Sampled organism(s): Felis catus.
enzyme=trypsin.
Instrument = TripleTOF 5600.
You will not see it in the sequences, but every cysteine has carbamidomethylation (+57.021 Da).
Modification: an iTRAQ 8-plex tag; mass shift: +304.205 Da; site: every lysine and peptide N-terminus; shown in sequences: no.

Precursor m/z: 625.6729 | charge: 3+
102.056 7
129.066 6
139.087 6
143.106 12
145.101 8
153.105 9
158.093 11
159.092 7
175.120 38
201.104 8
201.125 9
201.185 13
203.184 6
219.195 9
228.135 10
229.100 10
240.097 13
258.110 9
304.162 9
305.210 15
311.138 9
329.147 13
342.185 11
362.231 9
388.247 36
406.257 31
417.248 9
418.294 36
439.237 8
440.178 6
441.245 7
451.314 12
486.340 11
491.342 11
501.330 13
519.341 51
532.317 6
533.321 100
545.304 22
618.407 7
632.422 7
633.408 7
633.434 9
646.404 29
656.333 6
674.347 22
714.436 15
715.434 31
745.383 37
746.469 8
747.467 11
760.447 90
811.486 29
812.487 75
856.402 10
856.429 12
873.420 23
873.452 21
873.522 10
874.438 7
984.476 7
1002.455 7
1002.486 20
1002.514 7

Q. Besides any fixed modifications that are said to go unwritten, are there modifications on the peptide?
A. None.

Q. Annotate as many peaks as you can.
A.
| m/z | ion |
|---|---|
| 175.120 | y1 |
| 304.162 | y2 |
| 417.248 | y3 |
| 545.304 | y4 |
| 674.347 | y5 |
| 745.383 | y6 |
| 873.452 | y7 |
| 1002.486 | y8 |
| 418.294 | b1 |
| 533.321 | b2 |
| 646.404 | b3 |
| 760.447 | b4 |
| 873.522 | b5 |
| 158.093 | y1-NH3 |
| 656.333 | y5-H2O |
| 856.429 | y7-NH3 |
| 984.476 | y8-H2O |
| 618.407 | a3 |
| 228.135 | int(LN) |
| 240.097 | int(EQ-H2O) |
| 258.110 | int(EQ) |
| 329.147 | int(EQA) |
| 102.056 | immonium E |
| 305.210 | intact tag |

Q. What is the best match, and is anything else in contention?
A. IDLNLEQAEQLER (almost certain, 99%)

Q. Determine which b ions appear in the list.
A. b1, b2, b3, b4 and b5.

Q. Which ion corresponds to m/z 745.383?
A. m/z: 745.383 | Ion: y6 | Description: the last 6 residues (AEQLER), charge 1+

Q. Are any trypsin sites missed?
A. None were missed.

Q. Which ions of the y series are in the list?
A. y1, y2, y3, y4, y5, y6, y7 and y8.